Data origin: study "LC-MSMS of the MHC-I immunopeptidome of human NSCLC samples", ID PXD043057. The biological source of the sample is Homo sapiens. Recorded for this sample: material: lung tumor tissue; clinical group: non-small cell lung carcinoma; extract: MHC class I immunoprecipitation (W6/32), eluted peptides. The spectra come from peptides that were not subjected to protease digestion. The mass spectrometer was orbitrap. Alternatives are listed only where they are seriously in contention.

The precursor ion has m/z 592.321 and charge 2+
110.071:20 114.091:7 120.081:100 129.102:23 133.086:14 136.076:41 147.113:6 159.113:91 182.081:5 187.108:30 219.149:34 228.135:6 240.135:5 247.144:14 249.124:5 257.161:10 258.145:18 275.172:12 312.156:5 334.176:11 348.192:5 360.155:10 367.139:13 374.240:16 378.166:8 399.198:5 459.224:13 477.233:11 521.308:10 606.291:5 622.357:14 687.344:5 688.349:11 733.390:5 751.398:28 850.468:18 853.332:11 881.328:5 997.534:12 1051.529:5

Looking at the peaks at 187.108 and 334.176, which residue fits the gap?
Observed difference: 147.068. Matching residue: phenylalanine (F). Residue mass: 147.068.

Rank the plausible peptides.
SVFVETFVQK [99%]

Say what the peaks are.
120.081 is F immonium; 159.113 is a(2); 219.149 is VF-CO internal; 187.108 is b(2); 751.398 is y(6); 129.102 is y(1)-H2O; 850.468 is y(7); 258.145 is y(2)-NH3; 374.240 is y(3); 622.357 is y(5); 247.144 is VF internal; 997.534 is y(8); 275.172 is y(2); 477.233 is FVET internal; 334.176 is b(3); 257.161 is y(2)-H2O; 521.308 is y(4); 360.155 is ETF-H2O internal; 378.166 is ETF internal; 228.135 is VQ internal; 147.113 is y(1); 249.124 is TF internal; 733.390 is y(6)-H2O; 348.192 is TFV internal

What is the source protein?
Epidermal retinol dehydrogenase 2 (SDR16C5, Q8N3Y7), residues 203 to 212.